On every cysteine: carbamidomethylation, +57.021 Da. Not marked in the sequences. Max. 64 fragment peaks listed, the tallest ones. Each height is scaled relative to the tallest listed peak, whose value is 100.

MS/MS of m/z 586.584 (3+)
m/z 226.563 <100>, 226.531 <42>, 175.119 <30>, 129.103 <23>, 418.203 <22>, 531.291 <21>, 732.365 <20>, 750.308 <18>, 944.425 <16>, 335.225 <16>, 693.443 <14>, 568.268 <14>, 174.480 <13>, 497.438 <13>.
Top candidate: REYEGDEM[Oxidation]NSINER
Est. probability: 0.90
PTMs: oxidation on M8; Explained intensity: 30%; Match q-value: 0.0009; Precursor neutral mass: 1756.730 Da; Residues whose order the peaks leave open: R1-D6, E7-M8, N9-S10, N12-E13
What each peak is: 175.119: y1, 418.203: y3, 531.291: y4, 732.365: y6, 750.308: b6

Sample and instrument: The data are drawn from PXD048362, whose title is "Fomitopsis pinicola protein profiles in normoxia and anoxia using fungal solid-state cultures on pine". Sample origin: Fomitopsis pinicola. The proteins underwent trypsin digestion. The spectra were recorded on Orbitrap Exploris 480.